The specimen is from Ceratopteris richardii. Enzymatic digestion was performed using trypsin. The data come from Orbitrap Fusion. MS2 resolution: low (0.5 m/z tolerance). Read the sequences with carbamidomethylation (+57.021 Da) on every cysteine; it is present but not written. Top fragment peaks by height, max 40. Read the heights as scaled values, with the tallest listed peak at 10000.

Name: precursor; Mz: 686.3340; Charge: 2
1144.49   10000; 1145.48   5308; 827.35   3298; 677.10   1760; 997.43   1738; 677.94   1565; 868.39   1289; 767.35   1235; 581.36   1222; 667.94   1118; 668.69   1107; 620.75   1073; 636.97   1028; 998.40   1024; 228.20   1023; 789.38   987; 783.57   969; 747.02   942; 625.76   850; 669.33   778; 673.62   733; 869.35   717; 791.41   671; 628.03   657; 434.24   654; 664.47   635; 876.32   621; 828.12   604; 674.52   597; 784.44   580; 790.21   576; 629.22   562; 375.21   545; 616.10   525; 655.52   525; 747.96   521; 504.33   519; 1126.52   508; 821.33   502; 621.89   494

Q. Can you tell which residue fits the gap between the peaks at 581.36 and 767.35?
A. gap=185.99; residue=tryptophan (W); residue mass=186.08

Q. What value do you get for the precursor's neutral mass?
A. The calculation (m/z − 1.00728) × 2 returns 1370.653 Da.

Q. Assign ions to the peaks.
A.
ion	m/z
y4+	434.24
y5+ +F	581.36
y6+ +W	767.35
y7+ +T	868.39
y8+ +E	997.43
y9+ +F	1144.49
y10++ +Q	636.97
b2+ +VQ	228.20
b3+ +F	375.21
b4+ +E	504.33
b6+ +TW	791.41
precursor-H2O++	677.10
y7+ iso1	869.35
y8+ iso1	998.40
y9+ iso1	1145.48

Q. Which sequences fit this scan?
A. VQFETWFTDAK - high, 99%

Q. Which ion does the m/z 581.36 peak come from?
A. m/z 581.36 = y5+; the last 5 residues (FTDAK), charge 1+.